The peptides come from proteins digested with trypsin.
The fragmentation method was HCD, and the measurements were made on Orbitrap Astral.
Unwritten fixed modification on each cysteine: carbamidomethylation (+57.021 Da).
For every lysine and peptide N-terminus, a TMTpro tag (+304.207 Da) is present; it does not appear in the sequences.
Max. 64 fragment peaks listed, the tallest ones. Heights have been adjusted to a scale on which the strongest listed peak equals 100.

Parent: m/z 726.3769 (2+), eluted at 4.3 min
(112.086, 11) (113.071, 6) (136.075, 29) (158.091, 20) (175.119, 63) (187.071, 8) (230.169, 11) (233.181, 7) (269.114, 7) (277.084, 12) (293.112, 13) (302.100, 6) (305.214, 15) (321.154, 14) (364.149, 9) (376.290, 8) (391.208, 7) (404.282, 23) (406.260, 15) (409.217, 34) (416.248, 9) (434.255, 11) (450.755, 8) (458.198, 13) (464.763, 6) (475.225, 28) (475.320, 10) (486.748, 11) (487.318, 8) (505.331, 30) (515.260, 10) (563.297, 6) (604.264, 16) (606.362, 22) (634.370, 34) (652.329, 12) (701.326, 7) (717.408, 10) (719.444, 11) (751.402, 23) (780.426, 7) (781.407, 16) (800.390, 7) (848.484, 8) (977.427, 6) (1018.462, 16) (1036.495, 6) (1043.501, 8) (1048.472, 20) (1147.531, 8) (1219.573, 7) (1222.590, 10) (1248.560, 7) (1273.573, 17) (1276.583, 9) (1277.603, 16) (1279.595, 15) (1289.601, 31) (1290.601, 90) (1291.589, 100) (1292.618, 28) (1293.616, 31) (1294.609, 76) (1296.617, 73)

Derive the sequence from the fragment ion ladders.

Since the precursor at m/z 726.3769 has charge 2+, its neutral mass is 1450.739 Da.

y series, C-terminal residue first, counted from water plus a proton (19.018):
y1 175.119: +156.101 = R
y? 475.225: +300.106 = a gap that fits H + Y, or N + W (order open)
y? 604.264: +129.039 = E
y? 977.427: +373.163 = a gap (residues unknown)
y? 1048.472: +71.045 = A
Last y -> MH+ (whole peptide): 403.27 = V with the terminal +304.21

b ladder, read from the N-terminal end, beginning with a proton (1.007):
b1 404.282: +403.275 = V with the terminal +304.21
b2 475.320: +71.038 = A
b3 606.362: +131.042 = M
b4 719.444: +113.082 = L/I
b5 848.484: +129.040 = E

Result: VAMLEE[gap 300.106]R, incomplete where a mass is shown. I and L are not distinguished.

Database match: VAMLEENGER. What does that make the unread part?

300.106: NGE, 300.107 by calculation
Whole peptide: calculated 1450.741 Da, measured 1450.739.

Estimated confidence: near certain, 99%
Assignments: 175.119 is y1; 475.225 is y4; 604.264 is y5; 977.427 is y8; 1048.472 is y9; 404.282 is b1; 475.320 is b2; 606.362 is b3; 719.444 is b4; 848.484 is b5; 158.091 is y1-NH3; 458.198 is y4-NH3; 376.290 is a1; 112.086 is Imm-R-NH3; 305.214 is cleaved tag